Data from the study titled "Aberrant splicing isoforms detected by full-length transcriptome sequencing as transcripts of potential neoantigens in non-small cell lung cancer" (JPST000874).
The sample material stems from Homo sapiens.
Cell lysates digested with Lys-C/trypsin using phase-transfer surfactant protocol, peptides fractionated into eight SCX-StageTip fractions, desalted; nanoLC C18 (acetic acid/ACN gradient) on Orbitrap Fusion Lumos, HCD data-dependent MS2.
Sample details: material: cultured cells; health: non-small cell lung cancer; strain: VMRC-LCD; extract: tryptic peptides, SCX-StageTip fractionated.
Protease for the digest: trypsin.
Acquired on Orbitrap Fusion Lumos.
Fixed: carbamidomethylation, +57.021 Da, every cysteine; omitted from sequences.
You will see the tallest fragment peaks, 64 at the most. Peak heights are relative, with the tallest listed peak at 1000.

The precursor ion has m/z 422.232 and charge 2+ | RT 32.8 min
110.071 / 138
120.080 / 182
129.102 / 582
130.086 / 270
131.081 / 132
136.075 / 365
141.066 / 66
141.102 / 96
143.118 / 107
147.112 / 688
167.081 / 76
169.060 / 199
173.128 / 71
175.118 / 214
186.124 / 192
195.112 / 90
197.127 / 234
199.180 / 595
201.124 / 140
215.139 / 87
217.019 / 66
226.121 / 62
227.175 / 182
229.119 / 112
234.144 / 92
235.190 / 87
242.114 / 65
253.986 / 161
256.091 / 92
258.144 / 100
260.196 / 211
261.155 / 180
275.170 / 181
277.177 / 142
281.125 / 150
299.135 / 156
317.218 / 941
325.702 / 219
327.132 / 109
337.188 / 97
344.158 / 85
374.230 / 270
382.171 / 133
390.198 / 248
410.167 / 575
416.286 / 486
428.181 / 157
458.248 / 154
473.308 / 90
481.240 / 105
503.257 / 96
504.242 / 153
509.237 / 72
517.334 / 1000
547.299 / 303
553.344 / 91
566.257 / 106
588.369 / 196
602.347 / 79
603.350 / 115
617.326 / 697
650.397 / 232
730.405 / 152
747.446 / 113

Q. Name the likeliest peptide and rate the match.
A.
1) (pyro)-QGSATVGLK 0.99

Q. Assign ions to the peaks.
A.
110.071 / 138 [?]
120.080 / 182 [?]
129.102 / 582 [y1-H2O]
130.086 / 270 [y1-NH3]
131.081 / 132 [?]
136.075 / 365 [?]
141.066 / 66 [a2]
141.102 / 96 [?]
143.118 / 107 [?]
147.112 / 688 [y1]
167.081 / 76 [?]
169.060 / 199 [b2]
173.128 / 71 [?]
175.118 / 214 [?]
186.124 / 192 [?]
195.112 / 90 [?]
197.127 / 234 [?]
199.180 / 595 [?]
201.124 / 140 [?]
215.139 / 87 [?]
217.019 / 66 [?]
226.121 / 62 [?]
227.175 / 182 [?]
229.119 / 112 [?]
234.144 / 92 [?]
235.190 / 87 [?]
242.114 / 65 [?]
253.986 / 161 [?]
256.091 / 92 [b3]
258.144 / 100 [internal-TVG]
260.196 / 211 [y2]
261.155 / 180 [?]
275.170 / 181 [?]
277.177 / 142 [?]
281.125 / 150 [?]
299.135 / 156 [a4]
317.218 / 941 [y3]
325.702 / 219 [?]
327.132 / 109 [b4]
337.188 / 97 [?]
344.158 / 85 [?]
374.230 / 270 [?]
382.171 / 133 [?]
390.198 / 248 [?]
410.167 / 575 [b5-H2O]
416.286 / 486 [y4]
428.181 / 157 [b5]
458.248 / 154 [?]
473.308 / 90 [?]
481.240 / 105 [?]
503.257 / 96 [?]
504.242 / 153 [?]
509.237 / 72 [b6-H2O]
517.334 / 1000 [y5]
547.299 / 303 [?]
553.344 / 91 [?]
566.257 / 106 [b7-H2O]
588.369 / 196 [y6]
602.347 / 79 [?]
603.350 / 115 [?]
617.326 / 697 [?]
650.397 / 232 [?]
730.405 / 152 [?]
747.446 / 113 [?]

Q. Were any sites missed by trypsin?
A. The peptide contains none.

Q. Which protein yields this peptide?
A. Proteasome subunit alpha type-1 (PSMA1, P25786), residues 31 to 39.